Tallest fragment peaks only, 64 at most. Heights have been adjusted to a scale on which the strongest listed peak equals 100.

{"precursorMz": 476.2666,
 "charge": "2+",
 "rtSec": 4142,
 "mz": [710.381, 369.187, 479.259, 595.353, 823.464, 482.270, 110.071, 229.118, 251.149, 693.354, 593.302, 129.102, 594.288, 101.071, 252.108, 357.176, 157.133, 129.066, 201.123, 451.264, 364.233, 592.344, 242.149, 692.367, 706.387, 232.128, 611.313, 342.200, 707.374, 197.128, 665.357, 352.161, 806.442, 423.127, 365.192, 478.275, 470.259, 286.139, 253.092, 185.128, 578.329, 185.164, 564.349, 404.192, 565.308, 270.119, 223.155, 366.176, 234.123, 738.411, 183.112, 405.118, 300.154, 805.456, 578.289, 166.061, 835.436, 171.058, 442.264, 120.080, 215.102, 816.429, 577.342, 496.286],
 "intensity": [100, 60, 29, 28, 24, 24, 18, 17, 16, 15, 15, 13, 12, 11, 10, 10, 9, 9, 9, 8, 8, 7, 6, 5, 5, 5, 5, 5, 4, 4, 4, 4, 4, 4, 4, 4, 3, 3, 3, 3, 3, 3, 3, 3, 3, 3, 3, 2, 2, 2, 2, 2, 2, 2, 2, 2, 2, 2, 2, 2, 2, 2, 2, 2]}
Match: GAIDLLHNV
Confidence in the match: high
PTMs: none | Theoretical neutral mass: 950.5185 Da | Share of listed intensity explained: 78% | Cleavages seen: 6 of 8 | Neutral mass: 950.519 Da | Order not fixed by the main ion series: G1-A2, N8-V9
Labelled peaks: 101.07: a2 | 110.07: H immonium | 129.07: b2 | 157.13: internal AI-CO | 185.13: internal AI | 201.12: internal ID-CO | 215.10: y2-NH3 | 223.16: internal LH-CO | 229.12: internal ID | 232.13: y2 | 242.15: b3 | 251.15: internal LH | 252.11: internal HN | 300.15: internal AID | 342.20: internal IDL | 352.16: y3-NH3 | 357.18: b4 | 364.23: internal LLH | 365.19: internal LHN | 369.19: y3 | 442.26: a5 | 470.26: b5 | 478.28: internal LLHN | 479.26: internal DLLH | 482.27: y4 | 578.33: y5-NH3 | 595.35: y5 | 692.37: y6-H2O | 693.35: y6-NH3 | 710.38: y6 | 805.46: y7-H2O | 806.44: y7-NH3 | 816.43: b8-H2O | 823.46: y7

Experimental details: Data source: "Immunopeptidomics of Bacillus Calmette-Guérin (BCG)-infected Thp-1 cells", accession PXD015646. Recorded for this sample: organism: Homo sapiens infected with Mycobacterium bovis BCG; strain: THP-1; material: macrophage-like cells (PMA-differentiated); treatment: infection with BCG-GFP; extract: HLA class I-bound peptides (W6/32 immunoprecipitation); fraction: pooled even HPLC fractions. The samples were not digested with a protease. Tandem mass spectra were obtained on Orbitrap Fusion Lumos.